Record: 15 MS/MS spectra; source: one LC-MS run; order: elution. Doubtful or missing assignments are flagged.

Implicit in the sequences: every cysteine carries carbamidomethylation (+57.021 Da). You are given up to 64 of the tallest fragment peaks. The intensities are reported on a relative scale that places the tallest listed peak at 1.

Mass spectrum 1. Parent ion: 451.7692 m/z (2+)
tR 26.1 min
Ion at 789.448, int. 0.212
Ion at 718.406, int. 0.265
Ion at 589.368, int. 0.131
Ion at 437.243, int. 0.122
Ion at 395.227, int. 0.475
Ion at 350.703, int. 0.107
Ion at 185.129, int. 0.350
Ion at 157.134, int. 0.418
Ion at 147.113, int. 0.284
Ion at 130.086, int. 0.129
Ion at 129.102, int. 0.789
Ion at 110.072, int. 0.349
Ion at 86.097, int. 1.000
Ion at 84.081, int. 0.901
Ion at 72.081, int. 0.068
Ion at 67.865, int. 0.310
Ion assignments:
147.11,y1
589.37,y5
718.41,y6
789.45,y7
395.23,y7++
185.13,b2
129.10,y1-H2O
130.09,y1-NH3
350.70,y6-H2O++
157.13,a2
72.08,imm. V
84.08,imm. K-NH3
86.10,imm. L/I
Putative peptide: LAEKTNVK
Assignment confidence: 0.90
PTMs: none
Calculated monoisotopic mass: 901.5233 Da
Residues whose order the peaks leave open: K4-V7

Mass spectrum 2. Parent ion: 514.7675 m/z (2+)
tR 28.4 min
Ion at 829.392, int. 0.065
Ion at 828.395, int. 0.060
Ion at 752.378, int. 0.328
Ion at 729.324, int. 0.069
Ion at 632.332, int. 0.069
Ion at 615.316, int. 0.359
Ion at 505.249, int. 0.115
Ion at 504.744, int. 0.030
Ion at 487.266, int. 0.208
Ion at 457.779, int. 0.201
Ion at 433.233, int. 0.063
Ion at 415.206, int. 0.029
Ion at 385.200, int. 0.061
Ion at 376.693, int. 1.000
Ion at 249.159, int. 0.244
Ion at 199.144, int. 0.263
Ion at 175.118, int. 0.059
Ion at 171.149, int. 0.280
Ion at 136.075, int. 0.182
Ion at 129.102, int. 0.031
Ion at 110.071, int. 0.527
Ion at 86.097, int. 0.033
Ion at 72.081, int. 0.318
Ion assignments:
175.12,y1
487.27,y4
615.32,y5
752.38,y6
376.69,y6++
433.23,y7++
249.16,a2
86.10,imm. L/I
110.07,imm. H
136.08,imm. Y
Putative peptide: YIHQQSPR
Assignment confidence: 0.90
PTMs: none
Calculated monoisotopic mass: 1027.5199 Da
Residues whose order the peaks leave open: Q5-P7

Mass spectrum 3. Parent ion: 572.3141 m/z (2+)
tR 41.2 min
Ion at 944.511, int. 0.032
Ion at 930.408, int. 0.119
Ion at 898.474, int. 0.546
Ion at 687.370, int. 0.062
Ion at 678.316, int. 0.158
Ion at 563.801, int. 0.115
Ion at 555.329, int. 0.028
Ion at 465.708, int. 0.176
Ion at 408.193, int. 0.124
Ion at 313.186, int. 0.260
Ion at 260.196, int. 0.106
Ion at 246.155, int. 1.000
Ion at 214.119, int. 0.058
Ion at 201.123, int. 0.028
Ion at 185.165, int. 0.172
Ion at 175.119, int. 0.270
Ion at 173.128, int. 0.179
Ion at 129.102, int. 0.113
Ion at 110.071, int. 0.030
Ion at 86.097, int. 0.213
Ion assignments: none made
Putative peptide: unidentified

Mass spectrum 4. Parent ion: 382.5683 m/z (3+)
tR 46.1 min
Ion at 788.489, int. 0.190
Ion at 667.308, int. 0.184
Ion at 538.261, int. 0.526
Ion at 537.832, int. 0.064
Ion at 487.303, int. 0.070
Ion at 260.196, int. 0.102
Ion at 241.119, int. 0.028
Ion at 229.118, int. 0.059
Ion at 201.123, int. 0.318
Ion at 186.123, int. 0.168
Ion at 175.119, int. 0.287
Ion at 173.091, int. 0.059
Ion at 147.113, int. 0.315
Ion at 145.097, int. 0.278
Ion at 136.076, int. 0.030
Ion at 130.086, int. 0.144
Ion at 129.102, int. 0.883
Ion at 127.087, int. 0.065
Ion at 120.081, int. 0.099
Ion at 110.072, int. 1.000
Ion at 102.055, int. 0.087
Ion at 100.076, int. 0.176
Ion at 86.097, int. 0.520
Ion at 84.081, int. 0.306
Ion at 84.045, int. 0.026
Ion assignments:
147.11,y1
260.20,y2
788.49,y7
487.30,y9++
537.83,y10++
173.09,b2
129.10,y1-H2O
130.09,y1-NH3
145.10,a2
84.05,imm. Q-NH3
84.08,imm. K-NH3
86.10,imm. L/I
Putative peptide: ATGKTQSIVIK
Assignment confidence: 0.95
PTMs: none
Calculated monoisotopic mass: 1144.6816 Da
Residues whose order the peaks leave open: G3-K4, T5-V9

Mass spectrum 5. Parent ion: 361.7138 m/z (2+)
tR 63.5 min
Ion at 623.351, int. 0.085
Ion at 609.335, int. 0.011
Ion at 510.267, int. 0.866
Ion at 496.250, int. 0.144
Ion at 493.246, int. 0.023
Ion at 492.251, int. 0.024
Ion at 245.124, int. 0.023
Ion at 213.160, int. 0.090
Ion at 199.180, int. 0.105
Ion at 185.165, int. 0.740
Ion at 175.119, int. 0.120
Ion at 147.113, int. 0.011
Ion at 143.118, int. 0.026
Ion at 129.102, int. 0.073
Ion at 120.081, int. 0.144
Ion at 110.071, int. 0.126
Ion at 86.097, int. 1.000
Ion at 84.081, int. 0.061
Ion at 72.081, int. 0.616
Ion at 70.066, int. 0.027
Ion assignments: none made
Putative peptide: unassigned

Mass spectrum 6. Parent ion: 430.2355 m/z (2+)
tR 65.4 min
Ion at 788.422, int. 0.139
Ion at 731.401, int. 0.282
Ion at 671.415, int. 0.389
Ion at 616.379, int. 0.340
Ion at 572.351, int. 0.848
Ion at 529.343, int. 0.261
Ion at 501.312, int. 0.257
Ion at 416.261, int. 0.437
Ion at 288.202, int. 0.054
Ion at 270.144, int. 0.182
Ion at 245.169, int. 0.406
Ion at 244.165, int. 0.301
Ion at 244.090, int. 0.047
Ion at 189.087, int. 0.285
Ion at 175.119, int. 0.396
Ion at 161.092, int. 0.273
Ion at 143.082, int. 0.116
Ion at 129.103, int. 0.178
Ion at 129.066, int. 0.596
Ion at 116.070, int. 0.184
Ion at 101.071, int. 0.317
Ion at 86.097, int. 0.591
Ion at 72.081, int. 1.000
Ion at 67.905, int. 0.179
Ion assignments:
175.12,y1
288.20,y2
416.26,y3
616.38,y5
731.40,y6
244.09,b2
101.07,a1
72.08,imm. V
86.10,imm. L/I
Putative peptide: QDTVQLR
Assignment confidence: 0.35
Other contenders: QDSAGILR (0.30); QDSAAVLR (0.20)

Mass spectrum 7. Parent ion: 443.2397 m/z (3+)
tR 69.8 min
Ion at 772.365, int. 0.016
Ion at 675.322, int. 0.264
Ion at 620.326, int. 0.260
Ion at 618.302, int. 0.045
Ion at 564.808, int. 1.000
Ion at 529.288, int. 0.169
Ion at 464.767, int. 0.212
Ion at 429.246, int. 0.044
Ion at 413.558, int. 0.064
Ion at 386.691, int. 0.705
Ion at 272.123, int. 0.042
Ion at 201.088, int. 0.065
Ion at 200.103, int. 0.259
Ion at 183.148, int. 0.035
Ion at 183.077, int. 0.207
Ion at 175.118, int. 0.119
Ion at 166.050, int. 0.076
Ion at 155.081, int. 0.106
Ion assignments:
175.12,y1
429.25,y8++
464.77,y9++
529.29,y10++
564.81,y11++
200.10,b2
620.33,y12-NH3++
183.08,b2-NH3
201.09,internal-AE
272.12,internal-AEA
Putative peptide: AQAEAAALEAARR
Assignment confidence: 0.90
PTMs: none
Calculated monoisotopic mass: 1326.7004 Da
Residues whose order the peaks leave open: A1-Q2, A6-R12

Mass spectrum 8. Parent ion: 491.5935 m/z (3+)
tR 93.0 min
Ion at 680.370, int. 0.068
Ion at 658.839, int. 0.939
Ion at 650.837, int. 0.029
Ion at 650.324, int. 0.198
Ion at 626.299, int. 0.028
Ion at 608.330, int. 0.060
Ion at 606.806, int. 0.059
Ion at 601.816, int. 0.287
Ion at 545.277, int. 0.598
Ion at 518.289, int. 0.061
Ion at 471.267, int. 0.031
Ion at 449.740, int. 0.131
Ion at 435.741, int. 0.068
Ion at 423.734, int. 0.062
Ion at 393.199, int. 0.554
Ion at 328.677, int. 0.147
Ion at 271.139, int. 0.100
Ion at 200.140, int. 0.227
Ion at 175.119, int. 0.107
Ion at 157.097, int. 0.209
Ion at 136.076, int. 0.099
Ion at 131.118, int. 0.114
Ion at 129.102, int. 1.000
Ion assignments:
175.12,y1
423.73,y7++
545.28,y9++
601.82,y10++
658.84,y11++
157.10,b2
271.14,b3
650.32,y11-NH3++
129.10,a2
Putative peptide: GVNINEEGVMVRR
Assignment confidence: 0.90
PTMs: none
Calculated monoisotopic mass: 1471.7565 Da
Residues whose order the peaks leave open: G1-V2, N5-E6, E7-R12

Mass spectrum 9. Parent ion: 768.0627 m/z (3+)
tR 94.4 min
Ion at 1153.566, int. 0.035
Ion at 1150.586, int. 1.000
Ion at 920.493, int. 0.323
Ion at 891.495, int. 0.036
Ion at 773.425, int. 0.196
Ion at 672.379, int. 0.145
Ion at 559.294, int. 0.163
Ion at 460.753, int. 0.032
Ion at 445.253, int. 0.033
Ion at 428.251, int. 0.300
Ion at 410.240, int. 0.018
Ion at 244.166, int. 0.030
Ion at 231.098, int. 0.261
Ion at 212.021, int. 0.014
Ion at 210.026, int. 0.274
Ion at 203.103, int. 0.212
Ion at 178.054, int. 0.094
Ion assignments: none made
Putative peptide: unassigned

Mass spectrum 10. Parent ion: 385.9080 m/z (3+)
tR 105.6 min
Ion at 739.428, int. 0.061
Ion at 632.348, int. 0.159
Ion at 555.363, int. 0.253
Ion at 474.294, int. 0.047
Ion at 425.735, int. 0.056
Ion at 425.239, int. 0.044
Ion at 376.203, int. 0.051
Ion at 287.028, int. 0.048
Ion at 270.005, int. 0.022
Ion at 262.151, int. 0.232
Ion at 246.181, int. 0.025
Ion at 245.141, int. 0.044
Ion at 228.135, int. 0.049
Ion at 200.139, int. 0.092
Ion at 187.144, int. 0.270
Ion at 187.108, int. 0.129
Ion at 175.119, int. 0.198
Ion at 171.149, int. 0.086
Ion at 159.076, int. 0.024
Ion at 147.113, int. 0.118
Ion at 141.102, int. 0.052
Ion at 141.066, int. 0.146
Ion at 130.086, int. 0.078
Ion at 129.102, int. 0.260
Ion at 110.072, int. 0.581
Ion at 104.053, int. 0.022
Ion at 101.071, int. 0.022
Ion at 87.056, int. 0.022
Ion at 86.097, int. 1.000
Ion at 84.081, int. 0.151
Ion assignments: none made
Putative peptide: none found

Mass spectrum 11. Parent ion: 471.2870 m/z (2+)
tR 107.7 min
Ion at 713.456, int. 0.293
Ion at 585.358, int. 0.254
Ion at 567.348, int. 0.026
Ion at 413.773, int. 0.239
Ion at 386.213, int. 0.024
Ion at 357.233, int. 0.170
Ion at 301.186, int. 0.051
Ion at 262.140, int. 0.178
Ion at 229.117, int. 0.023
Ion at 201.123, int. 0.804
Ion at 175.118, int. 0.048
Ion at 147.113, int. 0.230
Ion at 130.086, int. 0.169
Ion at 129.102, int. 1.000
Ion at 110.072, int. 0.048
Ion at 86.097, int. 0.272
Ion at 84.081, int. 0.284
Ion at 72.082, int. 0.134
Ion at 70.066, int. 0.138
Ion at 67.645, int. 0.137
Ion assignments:
147.11,y1
262.14,y2
585.36,y5
713.46,y6
357.23,y6++
413.77,y7++
229.12,b2
567.35,b5
129.10,y1-H2O
130.09,y1-NH3
201.12,a2
70.07,imm. P
84.08,imm. K-NH3
86.10,imm. L/I
Putative peptide: DIKLPLDK
Assignment confidence: 0.95
PTMs: none
Calculated monoisotopic mass: 940.5593 Da
Residues whose order the peaks leave open: L4-P5

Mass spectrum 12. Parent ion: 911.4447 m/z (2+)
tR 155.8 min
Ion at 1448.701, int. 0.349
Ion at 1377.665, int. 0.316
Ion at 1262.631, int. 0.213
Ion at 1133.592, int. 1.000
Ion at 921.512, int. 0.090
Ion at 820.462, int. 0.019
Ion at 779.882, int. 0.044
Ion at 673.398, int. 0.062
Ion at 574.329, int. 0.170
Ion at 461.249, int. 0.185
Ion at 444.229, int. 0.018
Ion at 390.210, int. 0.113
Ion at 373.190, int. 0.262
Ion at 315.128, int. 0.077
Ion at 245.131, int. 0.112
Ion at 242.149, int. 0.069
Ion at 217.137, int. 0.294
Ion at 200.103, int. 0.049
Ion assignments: none made
Putative peptide: no peptide assigned

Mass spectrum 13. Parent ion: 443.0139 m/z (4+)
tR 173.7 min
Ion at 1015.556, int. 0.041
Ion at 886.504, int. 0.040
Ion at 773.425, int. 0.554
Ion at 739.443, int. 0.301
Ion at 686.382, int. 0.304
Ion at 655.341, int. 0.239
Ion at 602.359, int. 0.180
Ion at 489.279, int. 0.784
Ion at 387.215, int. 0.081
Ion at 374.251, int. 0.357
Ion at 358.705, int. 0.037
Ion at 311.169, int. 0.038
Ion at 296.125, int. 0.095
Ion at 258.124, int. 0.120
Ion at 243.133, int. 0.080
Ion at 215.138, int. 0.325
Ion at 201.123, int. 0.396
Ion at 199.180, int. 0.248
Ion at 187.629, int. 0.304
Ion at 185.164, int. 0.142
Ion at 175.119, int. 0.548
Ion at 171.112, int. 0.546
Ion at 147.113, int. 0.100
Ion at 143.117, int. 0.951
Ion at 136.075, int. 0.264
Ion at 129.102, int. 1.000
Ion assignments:
175.12,y1
374.25,y3
187.63,y3++
489.28,y4
602.36,y5
358.71,y6++
773.43,y7
387.22,y7++
886.50,y8
1015.56,y9
686.38,y12++
171.11,b2
143.12,a2
215.14,internal-LE-CO
243.13,internal-LE
Putative peptide: LGLLDKLELGNLDAKR with an M+1 precursor
Assignment confidence: 0.90
PTMs: none
Calculated monoisotopic mass: 1767.0254 Da
Residues whose order the peaks leave open: L1-G2, D5-L7, A14-K15

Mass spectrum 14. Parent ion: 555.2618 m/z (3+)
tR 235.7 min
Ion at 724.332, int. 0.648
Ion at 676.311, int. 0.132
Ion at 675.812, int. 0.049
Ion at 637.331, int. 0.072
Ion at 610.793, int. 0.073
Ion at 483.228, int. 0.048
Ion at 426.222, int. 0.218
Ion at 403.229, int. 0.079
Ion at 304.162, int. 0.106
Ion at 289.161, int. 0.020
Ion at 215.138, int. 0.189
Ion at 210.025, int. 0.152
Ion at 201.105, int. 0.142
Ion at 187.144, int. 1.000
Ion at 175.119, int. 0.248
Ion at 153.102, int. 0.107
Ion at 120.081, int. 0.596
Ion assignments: none made
Putative peptide: no peptide assigned

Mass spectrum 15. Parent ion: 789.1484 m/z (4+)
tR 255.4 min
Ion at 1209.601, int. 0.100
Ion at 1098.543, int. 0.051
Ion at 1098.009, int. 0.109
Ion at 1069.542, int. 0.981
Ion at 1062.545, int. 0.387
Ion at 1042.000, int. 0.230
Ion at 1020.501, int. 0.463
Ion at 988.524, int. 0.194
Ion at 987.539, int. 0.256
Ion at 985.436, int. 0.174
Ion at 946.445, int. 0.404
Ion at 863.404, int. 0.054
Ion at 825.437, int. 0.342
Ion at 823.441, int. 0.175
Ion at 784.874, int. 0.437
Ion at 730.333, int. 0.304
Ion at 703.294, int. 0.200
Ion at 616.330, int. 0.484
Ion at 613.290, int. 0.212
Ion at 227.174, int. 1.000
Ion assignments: none made
Putative peptide: unidentified

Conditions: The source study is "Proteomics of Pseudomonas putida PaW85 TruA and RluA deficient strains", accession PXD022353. Species: Pseudomonas putida KT2440. Digested with trypsin. The instrument was LTQ Orbitrap XL.